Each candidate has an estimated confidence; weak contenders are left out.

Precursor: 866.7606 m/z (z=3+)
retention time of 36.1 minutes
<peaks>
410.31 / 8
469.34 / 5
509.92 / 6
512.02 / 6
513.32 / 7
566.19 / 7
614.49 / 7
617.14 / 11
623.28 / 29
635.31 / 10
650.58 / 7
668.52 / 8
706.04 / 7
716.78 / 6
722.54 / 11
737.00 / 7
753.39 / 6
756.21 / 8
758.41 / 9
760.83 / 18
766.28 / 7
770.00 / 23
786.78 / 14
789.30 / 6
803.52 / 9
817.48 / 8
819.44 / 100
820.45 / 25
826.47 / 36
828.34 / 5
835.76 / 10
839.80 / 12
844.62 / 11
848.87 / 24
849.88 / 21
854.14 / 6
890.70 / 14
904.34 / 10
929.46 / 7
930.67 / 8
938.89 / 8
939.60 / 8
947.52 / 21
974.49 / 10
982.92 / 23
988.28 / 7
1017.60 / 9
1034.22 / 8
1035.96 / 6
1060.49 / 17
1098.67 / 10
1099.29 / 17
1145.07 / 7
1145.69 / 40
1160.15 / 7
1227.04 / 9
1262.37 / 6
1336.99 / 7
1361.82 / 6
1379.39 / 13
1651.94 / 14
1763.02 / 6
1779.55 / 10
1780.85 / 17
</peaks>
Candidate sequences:
1. TTVVSM[Oxidation]PC[Carbamidomethyl]QELFELQPVGYQQK (prob. 0.90)
Mods: oxidation on M6 and carbamidomethylation on C8
Chemical formula: C114H180N28O37S2
Calculated monoisotopic mass: 2597.2506 Da
Mass error: +3.6 ppm
Matched intensity: 49%
Bonds covered: 10 of 21
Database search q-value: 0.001
Protein match: Transketolase (Tb08.11J15.550, Q57YL8)
Protein positions: 573-594
Organism: Trypanosoma brucei
Measured neutral mass: 2597.260 Da
Matched peaks:
mz,ion
566.19,y4
623.28,y5
722.54,y6
819.44,y7
410.31,y7++
947.52,y8
1060.49,y9
854.14,y14++
982.92,y16++
635.31,b6
770.00,b13++
1651.94,b14
826.47,b14++
890.70,b15++
938.89,b16++
1098.67,b19++
1227.04,b21++
929.46,y8-H2O
760.83,b13-H2O++
817.48,b14-H2O++
820.45,y7 isotope

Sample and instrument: The sample originates from Trypanosoma brucei. The sample: material: cell lysate; treatment: affinity pull-down with TbUMSBP2 bait; extract: high-salt eluate, SDS-PAGE gel band, tryptic digest. The peptides come from proteins digested with trypsin. Spectra were acquired by CID fragmentation; the instrument was LTQ Orbitrap. Fragments were measured at unit resolution, so match them within 0.5 m/z.